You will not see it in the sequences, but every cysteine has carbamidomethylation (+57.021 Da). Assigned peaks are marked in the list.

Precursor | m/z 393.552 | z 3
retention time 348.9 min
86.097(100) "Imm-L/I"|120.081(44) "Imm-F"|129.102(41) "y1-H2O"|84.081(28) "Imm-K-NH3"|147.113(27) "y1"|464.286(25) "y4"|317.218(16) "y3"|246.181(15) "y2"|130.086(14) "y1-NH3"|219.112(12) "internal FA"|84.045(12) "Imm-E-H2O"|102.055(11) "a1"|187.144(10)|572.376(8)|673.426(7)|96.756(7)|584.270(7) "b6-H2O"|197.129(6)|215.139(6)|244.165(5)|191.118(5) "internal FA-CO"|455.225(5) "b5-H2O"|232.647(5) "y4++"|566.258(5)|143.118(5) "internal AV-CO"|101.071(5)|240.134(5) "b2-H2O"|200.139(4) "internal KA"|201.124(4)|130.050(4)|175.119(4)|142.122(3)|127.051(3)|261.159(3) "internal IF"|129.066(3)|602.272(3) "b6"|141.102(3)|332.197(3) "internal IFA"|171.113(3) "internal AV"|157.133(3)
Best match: EKASGEIFAVK
Certainty: 0.99
Molecular formula: C53H87N13O17 | Monoisotopic mass: 1177.6343 Da | Explained intensity: 82% | Backbone bonds with an ion: 5 of 10 | Residues the ladder does not order: E1-E6

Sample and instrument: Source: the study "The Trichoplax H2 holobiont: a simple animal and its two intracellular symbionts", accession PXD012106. The specimen is from Trichoplax sp. H2. Experimental condition: material: whole animals. Protease for the digest: trypsin. The peptide ions were fragmented by HCD; the mass spectrometer was Q Exactive.